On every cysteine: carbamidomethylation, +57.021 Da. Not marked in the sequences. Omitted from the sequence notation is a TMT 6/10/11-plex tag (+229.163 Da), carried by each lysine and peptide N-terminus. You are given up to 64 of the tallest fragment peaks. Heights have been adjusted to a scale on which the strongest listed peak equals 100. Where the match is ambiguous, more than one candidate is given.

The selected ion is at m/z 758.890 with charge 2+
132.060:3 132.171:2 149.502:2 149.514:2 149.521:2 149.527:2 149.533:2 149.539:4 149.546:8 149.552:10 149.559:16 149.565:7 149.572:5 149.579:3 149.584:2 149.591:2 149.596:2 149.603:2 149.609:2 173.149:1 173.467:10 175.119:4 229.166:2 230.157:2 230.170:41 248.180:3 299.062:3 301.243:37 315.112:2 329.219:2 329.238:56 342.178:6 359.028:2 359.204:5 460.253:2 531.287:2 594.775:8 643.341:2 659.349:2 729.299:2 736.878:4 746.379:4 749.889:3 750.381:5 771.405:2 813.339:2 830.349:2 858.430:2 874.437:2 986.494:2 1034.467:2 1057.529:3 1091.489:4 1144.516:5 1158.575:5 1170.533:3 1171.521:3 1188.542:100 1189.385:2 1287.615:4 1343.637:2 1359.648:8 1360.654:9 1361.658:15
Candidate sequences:
1) VPGCQSQATPSR	99%
PTMs: only the fixed ones; Theoretical neutral mass: 1515.7667 Da; Intensity explained: 67%; Bonds covered: 10 of 11; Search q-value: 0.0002; Protein: Uncharacterized protein (CTHT_0021350, G0S8D4); Residues: 118-129; Observed mass: 1515.765 Da
Annotation: y1 at 175.12, y3 at 359.20, y4 at 460.25, y5 at 531.29, y6 at 659.35, y7 at 746.38, y8 at 874.44, y9 at 1034.47, y10 at 1091.49, y11 at 1188.54, y11++ at 594.78, b1 at 329.24, b4 at 643.34, b5 at 771.41, b6 at 858.43, b7 at 986.49, b8 at 1057.53, b9 at 1158.58, y3-NH3 at 342.18, y11-H2O at 1170.53, y11-NH3 at 1171.52, a1 at 301.24, precursor-H2O++ at 749.89, precursor-NH3++ at 750.38, internal PGC at 315.11, cleaved tag at 230.17

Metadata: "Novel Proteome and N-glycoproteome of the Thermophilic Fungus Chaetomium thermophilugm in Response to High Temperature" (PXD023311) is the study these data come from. Taxonomy: Thermochaetoides thermophila. Sample conditions: strain: CGMCC 3.17990; material: mycelium; medium: CCM medium; time: 3 days growth; temperature: 30, 50 and 55 °C mixed in one TMT set; fraction: 15. Cleaved with trypsin. Which instrument and fragmentation? Q Exactive Plus and HCD.